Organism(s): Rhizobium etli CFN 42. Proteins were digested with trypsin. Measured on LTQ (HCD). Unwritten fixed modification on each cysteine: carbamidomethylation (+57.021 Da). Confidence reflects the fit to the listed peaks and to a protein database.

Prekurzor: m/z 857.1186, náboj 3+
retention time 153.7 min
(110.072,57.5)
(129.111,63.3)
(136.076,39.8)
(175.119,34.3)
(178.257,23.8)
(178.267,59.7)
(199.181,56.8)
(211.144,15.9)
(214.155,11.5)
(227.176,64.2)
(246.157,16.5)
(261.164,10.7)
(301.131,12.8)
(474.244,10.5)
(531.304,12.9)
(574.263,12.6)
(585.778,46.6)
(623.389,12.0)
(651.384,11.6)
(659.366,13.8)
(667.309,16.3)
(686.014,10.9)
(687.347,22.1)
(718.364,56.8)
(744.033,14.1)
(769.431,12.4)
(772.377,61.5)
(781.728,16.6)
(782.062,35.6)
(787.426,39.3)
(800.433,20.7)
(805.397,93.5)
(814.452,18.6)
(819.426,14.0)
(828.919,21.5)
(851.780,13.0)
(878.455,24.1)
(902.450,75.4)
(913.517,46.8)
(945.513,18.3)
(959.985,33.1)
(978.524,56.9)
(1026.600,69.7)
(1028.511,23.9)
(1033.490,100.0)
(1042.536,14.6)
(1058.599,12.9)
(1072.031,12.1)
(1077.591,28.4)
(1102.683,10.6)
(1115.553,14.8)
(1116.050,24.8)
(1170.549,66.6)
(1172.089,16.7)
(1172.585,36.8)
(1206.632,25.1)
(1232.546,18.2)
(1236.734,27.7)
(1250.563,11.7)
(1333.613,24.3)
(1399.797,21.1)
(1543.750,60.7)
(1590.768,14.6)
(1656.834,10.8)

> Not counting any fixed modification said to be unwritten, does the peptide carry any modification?
The answer is no.

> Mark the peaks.
175.119 -> y1; 246.157 -> y2; 531.304 -> y4; 659.366 -> y5; 787.426 -> y6; 902.450 -> y7; 1033.490 -> y8; 1170.549 -> y9; 585.778 -> y9++; 1333.613 -> y10; 667.309 -> y10++; 1543.750 -> y12; 772.377 -> y12++; 1656.834 -> y13; 828.919 -> y13++; 878.455 -> y14++; 959.985 -> y15++; 1028.511 -> y16++; 1072.031 -> y17++; 1115.553 -> y18++; 744.033 -> y18+++; 1172.089 -> y19++; 781.728 -> y19+++; 819.426 -> y20+++; 227.176 -> b2; 651.384 -> b6; 814.452 -> b7; 913.517 -> b8; 1026.600 -> b9; 1236.734 -> b11; 1399.797 -> b12; 199.181 -> a2; 623.389 -> a6; 211.144 -> int. LP; 301.131 -> int. HY; 110.072 -> H immonium; 136.076 -> Y immonium; 782.062 -> y19+++ 13C; 1116.050 -> y18++ 13C; 1172.585 -> y19++ 13C

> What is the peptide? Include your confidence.
LLLSSHYVLPLYHMDQQWVAR, probability 99%